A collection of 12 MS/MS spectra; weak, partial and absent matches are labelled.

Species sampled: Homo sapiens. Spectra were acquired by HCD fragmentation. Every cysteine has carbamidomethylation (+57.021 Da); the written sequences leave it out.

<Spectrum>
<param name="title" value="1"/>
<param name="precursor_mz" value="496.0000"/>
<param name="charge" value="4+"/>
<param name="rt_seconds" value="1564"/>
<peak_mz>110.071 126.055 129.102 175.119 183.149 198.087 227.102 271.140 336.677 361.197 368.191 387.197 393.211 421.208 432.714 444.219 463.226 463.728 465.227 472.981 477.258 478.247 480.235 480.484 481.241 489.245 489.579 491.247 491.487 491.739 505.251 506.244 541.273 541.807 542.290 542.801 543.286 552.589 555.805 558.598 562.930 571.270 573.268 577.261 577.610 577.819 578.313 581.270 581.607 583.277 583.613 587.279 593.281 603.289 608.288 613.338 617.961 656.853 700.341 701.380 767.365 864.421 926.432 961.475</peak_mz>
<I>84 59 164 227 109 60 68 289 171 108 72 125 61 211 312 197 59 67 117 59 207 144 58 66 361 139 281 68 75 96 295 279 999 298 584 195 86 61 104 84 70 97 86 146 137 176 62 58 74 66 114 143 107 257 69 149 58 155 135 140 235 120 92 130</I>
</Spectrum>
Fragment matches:
y1 175.12
y3 387.20
y4 444.22
y5 541.27
y5^2+ 271.14
y7 767.37
y8 864.42
y8^2+ 432.71
y9 961.48
y9^2+ 481.24
y18^4+ 478.25
PPPE internal 421.21
H immonium 110.07
Sequences that fit: {"AATPRQ(deam)SLGHPPPEPGPDR": "65%", "AATPRQSLGHPPPEPGPDR picked at isotope +1": "25%"}
A deamidated peptide is hard to tell from a heavier isotope of the unmodified one.
Protein match: cAMP-dependent protein kinase type II-alpha regulatory subunit (PRKAR2A, P13861) | Location: 52-70 | Organism: Homo sapiens | Neutral mass: 1979.971 Da

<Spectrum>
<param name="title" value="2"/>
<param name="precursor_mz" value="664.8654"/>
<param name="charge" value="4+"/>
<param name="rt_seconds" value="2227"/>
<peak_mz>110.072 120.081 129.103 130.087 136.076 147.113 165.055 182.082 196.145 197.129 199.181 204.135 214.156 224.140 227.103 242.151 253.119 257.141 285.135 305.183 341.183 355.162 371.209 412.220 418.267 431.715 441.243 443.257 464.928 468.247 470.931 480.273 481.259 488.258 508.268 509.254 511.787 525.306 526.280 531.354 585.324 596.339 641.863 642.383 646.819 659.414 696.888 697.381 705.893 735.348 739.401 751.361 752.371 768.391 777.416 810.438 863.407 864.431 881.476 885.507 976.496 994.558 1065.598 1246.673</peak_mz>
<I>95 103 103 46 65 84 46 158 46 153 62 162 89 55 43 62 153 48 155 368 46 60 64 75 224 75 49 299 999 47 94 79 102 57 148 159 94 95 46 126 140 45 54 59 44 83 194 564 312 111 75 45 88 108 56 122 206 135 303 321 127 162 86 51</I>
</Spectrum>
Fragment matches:
y1 147.11
y2 204.14
y3 305.18
y4 418.27
y5 531.35
y6 659.41
y8 885.51
y8^2+ 443.26
y9^2+ 511.79
y10^2+ 585.32
y11^2+ 641.86
y12^2+ 705.89
y12^3+ 470.93
y1-H2O 129.10
y1-NH3 130.09
y6-NH3 642.38
y12-H2O^2+ 696.89
y12-NH3^2+ 697.38
b6-NH3^2+ 341.18
QL-CO internal 214.16
PE internal 227.10
QL internal 242.15
FH-CO internal 257.14
FH internal 285.14
PEQ internal 355.16
PEQL internal 468.25
QLFH internal 526.28
H immonium 110.07
F immonium 120.08
Y immonium 136.08
Sequences that fit: {"VVDEVRAGTYRQLFHPEQLITGK": "90%"}
Mass error: +7.2 ppm | Protein match: Tubulin alpha-8 chain (TUBA8, Q9NY65) | Location: 74-96 | Organism: Homo sapiens | Neutral mass: 2655.432 Da

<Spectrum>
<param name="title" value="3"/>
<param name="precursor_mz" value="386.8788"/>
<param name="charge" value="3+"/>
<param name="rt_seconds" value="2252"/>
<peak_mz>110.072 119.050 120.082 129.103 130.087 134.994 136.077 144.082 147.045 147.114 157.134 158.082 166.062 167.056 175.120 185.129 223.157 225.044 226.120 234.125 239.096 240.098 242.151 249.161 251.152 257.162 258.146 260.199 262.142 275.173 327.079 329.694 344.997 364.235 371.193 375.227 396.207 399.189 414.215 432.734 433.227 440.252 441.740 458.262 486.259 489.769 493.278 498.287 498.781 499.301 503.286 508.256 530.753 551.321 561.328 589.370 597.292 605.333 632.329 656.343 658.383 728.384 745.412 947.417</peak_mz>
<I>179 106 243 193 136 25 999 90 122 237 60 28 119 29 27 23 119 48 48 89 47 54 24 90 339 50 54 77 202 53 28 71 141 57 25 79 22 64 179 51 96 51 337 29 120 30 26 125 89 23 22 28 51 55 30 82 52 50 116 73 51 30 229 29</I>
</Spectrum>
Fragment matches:
y1 147.11
y2 262.14
y3 375.23
y4 503.29
y5 632.33
y6 745.41
y7^2+ 441.74
y8^2+ 498.29
b3 414.22
b5 656.34
y1-H2O 129.10
y1-NH3 130.09
y4-NH3 486.26
y6-NH3 728.38
y7-H2O^2+ 432.73
y7-NH3^2+ 433.23
y8-NH3^2+ 489.77
b3-H2O 396.21
a2 249.16
IH-CO internal 223.16
QL internal 242.15
IH internal 251.15
IHI internal 364.24
IEQ internal 371.19
IHIE internal 493.28
HIEQ internal 508.26
H immonium 110.07
Y immonium 136.08
Sequences that fit: {"YIHIEQLDK": "99%"}
Mass error: +5.6 ppm | Protein match: E3 ubiquitin-protein ligase HUWE1 (HUWE1, Q7Z6Z7) | Location: 223-231 | Organism: Homo sapiens | Neutral mass: 1157.615 Da

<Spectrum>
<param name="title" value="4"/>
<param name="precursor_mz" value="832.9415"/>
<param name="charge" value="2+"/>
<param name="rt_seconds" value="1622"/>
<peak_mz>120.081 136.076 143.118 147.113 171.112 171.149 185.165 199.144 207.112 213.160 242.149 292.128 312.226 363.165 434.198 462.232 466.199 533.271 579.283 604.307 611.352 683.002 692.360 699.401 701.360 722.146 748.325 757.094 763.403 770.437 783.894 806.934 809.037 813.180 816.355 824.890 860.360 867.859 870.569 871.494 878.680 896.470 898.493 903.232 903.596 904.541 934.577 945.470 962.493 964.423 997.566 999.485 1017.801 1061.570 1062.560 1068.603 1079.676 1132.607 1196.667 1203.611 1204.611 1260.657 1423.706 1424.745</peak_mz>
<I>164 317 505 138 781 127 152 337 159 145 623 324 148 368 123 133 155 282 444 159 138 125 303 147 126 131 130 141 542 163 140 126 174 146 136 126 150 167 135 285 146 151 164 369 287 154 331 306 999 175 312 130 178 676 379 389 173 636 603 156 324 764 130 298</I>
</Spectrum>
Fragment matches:
y1 147.11
y4 466.20
y5 579.28
y6 692.36
y7 763.40
y9 962.49
y10 1061.57
y11 1132.61
y13 1260.66
y14 1423.71
b2 171.11
b3 242.15
b5 462.23
b6 533.27
b7 604.31
y7-CH4SO 699.40
y8-CH4SO 770.44
y9-CH4SO 898.49
y9-NH3 945.47
y10-CH4SO 997.57
y13-CH4SO 1196.67
b12-H2O 1068.60
a2 143.12
AYG internal 292.13
AYGA internal 363.17
Y immonium 136.08
Sequences that fit: {"AVAYGAAVQAAILM(ox)GDK": "99%"}
Mass error: +4.9 ppm | Neutral mass: 1663.868 Da

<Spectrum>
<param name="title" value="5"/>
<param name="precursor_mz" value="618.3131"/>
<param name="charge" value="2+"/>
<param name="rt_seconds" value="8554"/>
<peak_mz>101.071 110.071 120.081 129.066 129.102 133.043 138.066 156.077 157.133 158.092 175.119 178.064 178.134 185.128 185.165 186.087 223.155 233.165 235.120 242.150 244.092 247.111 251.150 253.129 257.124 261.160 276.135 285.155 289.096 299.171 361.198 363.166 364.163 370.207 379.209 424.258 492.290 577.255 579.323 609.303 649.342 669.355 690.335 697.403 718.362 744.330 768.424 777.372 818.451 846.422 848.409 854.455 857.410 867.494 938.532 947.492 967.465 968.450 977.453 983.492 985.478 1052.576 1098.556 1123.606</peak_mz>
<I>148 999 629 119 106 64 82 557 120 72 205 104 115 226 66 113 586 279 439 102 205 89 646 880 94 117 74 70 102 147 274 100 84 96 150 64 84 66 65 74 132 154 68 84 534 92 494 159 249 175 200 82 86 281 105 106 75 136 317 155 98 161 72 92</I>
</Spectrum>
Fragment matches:
y1 156.08
y2 253.13
y6 744.33
y7 857.41
y8 985.48
y9 1098.56
b2 251.15
b3 379.21
b4 492.29
b5 579.32
b7 854.46
b8 983.49
y1-H2O 138.07
y2-H2O 235.12
y3-H2O 364.16
y8-H2O 967.47
y8-NH3 968.45
b3-H2O 361.20
a2 223.16
p-H2O^2+ 609.30
LQ internal 242.15
FQ internal 276.14
SFQ internal 363.17
Q immonium 101.07
H immonium 110.07
F immonium 120.08
Sequences that fit: {"HLQLSFQEPH": "99%"}
Mass error: +1.8 ppm | Protein match: Forkhead box protein K1 (FOXK1, P85037) | Location: 148-157 | Organism: Homo sapiens | Neutral mass: 1234.612 Da

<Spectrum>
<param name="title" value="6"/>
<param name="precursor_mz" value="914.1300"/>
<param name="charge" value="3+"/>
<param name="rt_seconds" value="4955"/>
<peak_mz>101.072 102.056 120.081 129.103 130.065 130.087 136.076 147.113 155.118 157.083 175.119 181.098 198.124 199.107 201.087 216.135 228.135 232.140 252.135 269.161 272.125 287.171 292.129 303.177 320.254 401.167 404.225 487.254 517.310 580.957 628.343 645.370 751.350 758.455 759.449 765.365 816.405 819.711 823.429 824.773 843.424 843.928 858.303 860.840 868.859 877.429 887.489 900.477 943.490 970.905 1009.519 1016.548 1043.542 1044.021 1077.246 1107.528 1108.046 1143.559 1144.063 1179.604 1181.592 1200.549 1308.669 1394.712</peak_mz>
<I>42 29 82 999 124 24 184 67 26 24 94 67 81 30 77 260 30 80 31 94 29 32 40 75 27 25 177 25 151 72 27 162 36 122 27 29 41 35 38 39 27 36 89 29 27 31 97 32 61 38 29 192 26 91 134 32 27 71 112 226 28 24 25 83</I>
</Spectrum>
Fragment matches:
y1 175.12
y2 232.14
y3 303.18
y4 404.23
y5 517.31
y6 645.37
y7 758.46
y8 887.49
y9 1016.55
y10 1179.60
y12 1394.71
y14^2+ 843.42
y16^2+ 943.49
y18^2+ 1043.54
y19^2+ 1108.05
y20^2+ 1143.56
b4^2+ 228.14
y6-NH3 628.34
SKA-H2O internal 269.16
AEA internal 272.13
SKA internal 287.17
AEAE internal 401.17
Q immonium 101.07
E immonium 102.06
Y immonium 136.08
y14^2+ isotope 843.93
y20^2+ isotope 1144.06
Sequences that fit: {"(pyro)-QKSKAEAESLYQSKYEELQITAGR": "99%"}
Mass error: -1.2 ppm | Protein match: Keratin, type II cytoskeletal 1 (KRT1, P04264) | Location: 363-386 | Organism: Homo sapiens | Neutral mass: 2739.368 Da

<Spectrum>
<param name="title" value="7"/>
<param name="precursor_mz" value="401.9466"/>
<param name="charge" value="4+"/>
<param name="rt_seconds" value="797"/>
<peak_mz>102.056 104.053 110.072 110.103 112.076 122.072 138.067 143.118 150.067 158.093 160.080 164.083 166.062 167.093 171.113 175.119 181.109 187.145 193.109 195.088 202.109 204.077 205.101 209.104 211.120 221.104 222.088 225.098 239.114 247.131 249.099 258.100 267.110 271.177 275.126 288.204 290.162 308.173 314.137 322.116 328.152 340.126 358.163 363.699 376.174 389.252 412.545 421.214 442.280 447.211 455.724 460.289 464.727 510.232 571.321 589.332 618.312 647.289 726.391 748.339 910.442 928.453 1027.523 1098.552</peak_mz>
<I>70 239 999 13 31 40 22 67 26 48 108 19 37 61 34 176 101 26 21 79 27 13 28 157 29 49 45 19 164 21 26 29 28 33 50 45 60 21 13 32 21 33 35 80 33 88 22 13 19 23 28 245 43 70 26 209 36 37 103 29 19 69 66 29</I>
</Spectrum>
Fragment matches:
y1 175.12
y2 288.20
y3 389.25
y4 460.29
y5 589.33
y6 726.39
y6^2+ 363.70
y7^2+ 421.21
y8 928.45
y8^2+ 464.73
y9 1027.52
y10 1098.55
y11^2+ 618.31
y11^3+ 412.55
y1-NH3 158.09
y2-NH3 271.18
y4-H2O 442.28
y5-H2O 571.32
y8-H2O 910.44
y8-H2O^2+ 455.72
a2 205.10
AV-CO internal 143.12
AV internal 171.11
HA-CO internal 181.11
HA internal 209.10
TH-CO internal 211.12
TH-H2O internal 221.10
TH internal 239.11
HH-CO internal 247.13
HE-H2O internal 249.10
HE internal 267.11
HH internal 275.13
HAV internal 308.17
SDH-H2O internal 322.12
SDH internal 340.13
THH-H2O internal 358.16
THH internal 376.17
THHA internal 447.21
E immonium 102.06
M immonium 104.05
H immonium 110.07
Sequences that fit: {"MTHHAVSDHEATLR": "99%"}
Mass error: +3.0 ppm | Neutral mass: 1603.757 Da

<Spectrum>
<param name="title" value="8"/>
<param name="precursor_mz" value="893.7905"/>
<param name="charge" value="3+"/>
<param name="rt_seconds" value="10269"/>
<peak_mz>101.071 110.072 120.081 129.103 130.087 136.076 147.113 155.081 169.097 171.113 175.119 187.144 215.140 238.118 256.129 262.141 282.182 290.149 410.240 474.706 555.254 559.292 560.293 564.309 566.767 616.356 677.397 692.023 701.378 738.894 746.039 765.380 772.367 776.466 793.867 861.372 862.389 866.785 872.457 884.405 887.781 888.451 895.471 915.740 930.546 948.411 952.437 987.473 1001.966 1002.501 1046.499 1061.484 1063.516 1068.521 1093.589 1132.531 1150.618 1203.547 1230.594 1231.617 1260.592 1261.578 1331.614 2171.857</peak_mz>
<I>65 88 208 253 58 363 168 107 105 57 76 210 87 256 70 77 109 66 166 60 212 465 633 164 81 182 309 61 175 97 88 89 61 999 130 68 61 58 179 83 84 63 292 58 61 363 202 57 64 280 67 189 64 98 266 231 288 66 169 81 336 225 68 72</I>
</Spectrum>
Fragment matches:
y1 147.11
y2 262.14
y7 861.37
y8 948.41
y8^2+ 474.71
y9 1061.48
y10 1132.53
y10^2+ 566.77
y11 1203.55
y12 1260.59
y13 1331.61
y15^2+ 765.38
y16^2+ 793.87
y19^2+ 952.44
y20^2+ 1001.97
b6 564.31
b7 677.40
b8 776.47
b10 930.55
b11 1093.59
b12 1150.62
y1-H2O 129.10
y1-NH3 130.09
y8-CH4SO 884.41
y10-CH4SO 1068.52
p-H2O^3+ 887.78
PG internal 155.08
GPT-H2O internal 238.12
GPT internal 256.13
H immonium 110.07
Y immonium 136.08
Sequences that fit: {"PPGVVNIVPGYGPTAGAAISSHM(ox)DIDK": "99%"}
Mass error: +4.6 ppm | Protein match: Aldehyde dehydrogenase 1A1 (ALDH1A1, P00352) | Location: 215-241 | Organism: Homo sapiens | Neutral mass: 2678.350 Da

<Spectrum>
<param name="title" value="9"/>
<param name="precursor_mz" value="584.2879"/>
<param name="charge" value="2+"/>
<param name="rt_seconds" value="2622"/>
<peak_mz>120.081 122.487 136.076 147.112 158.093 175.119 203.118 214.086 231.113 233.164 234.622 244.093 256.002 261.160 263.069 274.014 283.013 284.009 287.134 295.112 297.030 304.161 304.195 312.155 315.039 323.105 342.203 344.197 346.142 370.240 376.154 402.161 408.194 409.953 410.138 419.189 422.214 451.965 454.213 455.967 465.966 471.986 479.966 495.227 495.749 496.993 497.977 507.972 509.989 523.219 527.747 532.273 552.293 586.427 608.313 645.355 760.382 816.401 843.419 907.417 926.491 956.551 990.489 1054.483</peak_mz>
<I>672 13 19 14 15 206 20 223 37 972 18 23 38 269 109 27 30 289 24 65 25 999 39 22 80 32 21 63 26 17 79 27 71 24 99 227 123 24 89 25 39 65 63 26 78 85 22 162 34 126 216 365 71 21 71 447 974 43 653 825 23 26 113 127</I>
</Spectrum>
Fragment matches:
y1 175.12
y2 304.16
y3 419.19
y4 532.27
y5 645.36
y6 760.38
y7 907.42
y7^2+ 454.21
y8 1054.48
y8^2+ 527.75
b2 261.16
b3 408.19
b4 523.22
y1-NH3 158.09
y2-NH3 287.13
y3-NH3 402.16
y7-CH4SO 843.42
y7-CH4SO^2+ 422.21
y8-CH4SO 990.49
y8-CH4SO^2+ 495.75
b3-CH4SO 344.20
a2 233.16
a4 495.23
p-CH4SO^2+ 552.29
M(ox)D internal 263.07
FM(ox) internal 295.11
DLL internal 342.20
M(ox)DL internal 376.15
FM(ox)D internal 410.14
F immonium 120.08
Sequences that fit: {"LFM(ox)DLLDER": "99%"}
Mass error: -2.5 ppm | Protein match: U3 small nucleolar RNA-associated protein 4 homolog (UTP4, Q969X6) | Location: 651-659 | Organism: Homo sapiens | Neutral mass: 1166.561 Da

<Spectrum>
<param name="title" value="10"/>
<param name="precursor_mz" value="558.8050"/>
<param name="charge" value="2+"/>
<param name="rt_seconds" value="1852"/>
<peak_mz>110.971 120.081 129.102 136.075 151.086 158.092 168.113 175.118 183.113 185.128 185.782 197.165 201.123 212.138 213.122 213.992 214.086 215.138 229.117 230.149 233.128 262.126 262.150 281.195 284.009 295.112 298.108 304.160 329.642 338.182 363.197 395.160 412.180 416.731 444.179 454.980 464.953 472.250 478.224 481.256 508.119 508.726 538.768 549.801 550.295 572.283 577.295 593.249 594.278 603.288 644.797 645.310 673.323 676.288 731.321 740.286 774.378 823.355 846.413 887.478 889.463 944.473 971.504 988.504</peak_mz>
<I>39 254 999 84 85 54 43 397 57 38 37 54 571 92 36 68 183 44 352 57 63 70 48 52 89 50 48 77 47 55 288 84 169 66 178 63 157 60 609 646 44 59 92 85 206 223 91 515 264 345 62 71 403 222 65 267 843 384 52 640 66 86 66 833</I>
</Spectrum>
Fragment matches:
y1 175.12
y2 338.18
y4 572.28
y5 673.32
y6 774.38
y8 988.50
b2 230.15
y1-NH3 158.09
b2-H2O 212.14
b2-NH3 213.12
p-H2O^2+ 549.80
p-NH3^2+ 550.30
Y immonium 136.08
Sequences that fit: {"KTITTAYYR": "99%"}
Mass error: -1.8 ppm | Protein match: Ras-related protein Rab-13 (RAB13, P51153) | Location: 71-79 | Organism: Homo sapiens | Neutral mass: 1115.595 Da

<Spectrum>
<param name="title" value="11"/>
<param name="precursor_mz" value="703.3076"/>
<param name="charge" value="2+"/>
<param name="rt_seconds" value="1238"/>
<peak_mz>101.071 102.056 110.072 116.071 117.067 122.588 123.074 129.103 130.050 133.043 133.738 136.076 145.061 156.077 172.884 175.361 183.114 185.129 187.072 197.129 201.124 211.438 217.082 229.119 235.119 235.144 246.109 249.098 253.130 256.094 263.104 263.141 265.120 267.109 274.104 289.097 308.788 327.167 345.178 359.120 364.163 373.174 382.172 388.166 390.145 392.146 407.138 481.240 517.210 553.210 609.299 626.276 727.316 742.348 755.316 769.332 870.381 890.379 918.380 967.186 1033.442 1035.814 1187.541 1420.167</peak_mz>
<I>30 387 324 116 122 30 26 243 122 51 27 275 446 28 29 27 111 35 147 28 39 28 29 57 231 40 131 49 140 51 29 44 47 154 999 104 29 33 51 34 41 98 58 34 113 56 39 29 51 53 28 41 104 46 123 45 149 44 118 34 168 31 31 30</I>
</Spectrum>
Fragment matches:
y1 116.07
y2 253.13
y3 382.17
y4 481.24
y5 609.30
y6 769.33
y7 870.38
y8 1033.44
b2 145.06
b3 274.10
b4 373.17
y2-H2O 235.12
y3-H2O 364.16
b3-H2O 256.09
a2 117.07
a3 246.11
a4 345.18
GE internal 187.07
EV-CO internal 201.12
EV internal 229.12
VY-CO internal 235.14
EH-H2O internal 249.10
VY internal 263.14
YT internal 265.12
EH internal 267.11
CQ internal 289.10
CQV internal 388.17
TCQ internal 390.15
CQVE internal 517.21
YTCQ internal 553.21
Q immonium 101.07
E immonium 102.06
H immonium 110.07
C(cam) immonium 133.04
Y immonium 136.08
Sequences that fit: {"SGEVYTCQVEHP": "99%"}
Mass error: +1.9 ppm | Neutral mass: 1404.601 Da

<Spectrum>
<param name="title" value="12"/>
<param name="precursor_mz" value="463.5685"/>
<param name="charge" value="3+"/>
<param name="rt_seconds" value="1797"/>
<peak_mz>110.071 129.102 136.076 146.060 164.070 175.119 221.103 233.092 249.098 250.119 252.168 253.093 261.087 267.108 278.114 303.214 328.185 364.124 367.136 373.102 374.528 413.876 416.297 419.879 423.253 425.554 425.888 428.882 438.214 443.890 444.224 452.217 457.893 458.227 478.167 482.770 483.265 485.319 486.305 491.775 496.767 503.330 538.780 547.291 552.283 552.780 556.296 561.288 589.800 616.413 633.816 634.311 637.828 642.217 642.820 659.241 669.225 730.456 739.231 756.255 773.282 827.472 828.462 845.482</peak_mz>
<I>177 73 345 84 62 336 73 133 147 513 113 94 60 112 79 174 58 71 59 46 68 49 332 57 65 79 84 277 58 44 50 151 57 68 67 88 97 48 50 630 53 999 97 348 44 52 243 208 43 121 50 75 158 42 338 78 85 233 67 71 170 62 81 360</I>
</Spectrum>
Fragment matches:
y1 175.12
y2 303.21
y3 416.30
y4 503.33
y4^2+ 252.17
y5 616.41
y6 730.46
y7 845.48
y8^2+ 491.78
y8^3+ 328.19
y9^2+ 556.30
y10^2+ 637.83
y10^3+ 425.55
b2 278.11
b5 659.24
b6 773.28
y4-H2O 485.32
y4-NH3 486.31
y7-H2O 827.47
y7-NH3 828.46
y8-H2O^2+ 482.77
y8-NH3^2+ 483.27
y9-H2O^2+ 547.29
b2-NH3 261.09
b5-NH3 642.22
b6-NH3 756.26
a2 250.12
p-NH3^3+ 457.89
EH-H2O internal 249.10
HD internal 253.09
EH internal 267.11
HDN internal 367.14
H immonium 110.07
Y immonium 136.08
y10^3+ isotope 425.89
p-NH3^3+ isotope 458.23
Sequences that fit: {"NYEHDNISLKR": "99%"}
Mass error: -0.5 ppm | Protein match: U3 small nucleolar RNA-associated protein 4 homolog (UTP4, Q969X6) | Location: 419-429 | Organism: Homo sapiens | Neutral mass: 1387.684 Da